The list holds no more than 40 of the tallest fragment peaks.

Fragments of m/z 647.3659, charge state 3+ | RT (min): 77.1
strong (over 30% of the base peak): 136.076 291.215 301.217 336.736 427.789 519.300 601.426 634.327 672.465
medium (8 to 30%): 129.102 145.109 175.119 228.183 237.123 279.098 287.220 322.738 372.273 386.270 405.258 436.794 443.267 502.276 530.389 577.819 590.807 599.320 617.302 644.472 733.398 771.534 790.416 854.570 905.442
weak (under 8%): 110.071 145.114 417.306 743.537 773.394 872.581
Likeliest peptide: [+144.1021]-K[+144.1021]LAAVTYN[+0.9840]GVDNNK[+144.1021] 0.98
Molecular formula: C77[13C]9H142N21[15N]3O26
Calculated monoisotopic mass: 1939.0740 Da
Mass error: +1.0 ppm
Bonds covered: 13 of 13
From protein: Septin-7 (Septin7, O55131)
Residues: 312-325
Organism: Mus musculus
Annotation: 136.076 immonium Y, 145.109 intact tag, 279.098 int. YN[+0.9840], 291.215 y1, 301.217 b3^2, 336.736 b4^2, 386.270 b5^2, 405.258 y2, 417.306 b1, 427.789 b6-H2O^2, 436.794 b6^2, 502.276 y3-NH3, 519.300 y3, 530.389 b2, 601.426 b3, 617.302 y4-NH3, 634.327 y4, 644.472 a4, 672.465 b4, 733.398 y5, 743.537 a5, 771.534 b5, 773.394 y6-NH3, 790.416 y6, 854.570 b6-H2O, 872.581 b6, 905.442 y7

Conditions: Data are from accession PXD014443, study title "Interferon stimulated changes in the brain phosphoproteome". Derived from Mus musculus. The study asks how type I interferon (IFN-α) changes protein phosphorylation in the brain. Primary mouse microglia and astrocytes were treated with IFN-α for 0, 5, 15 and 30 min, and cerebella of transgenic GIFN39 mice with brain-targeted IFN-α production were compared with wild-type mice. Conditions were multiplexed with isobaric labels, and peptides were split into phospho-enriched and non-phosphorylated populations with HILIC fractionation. Sample conditions: material: primary astrocytes; extract: singly phosphorylated peptides; fraction: 2. The proteins underwent trypsin digestion. The experiment used Q Exactive as its mass spectrometer.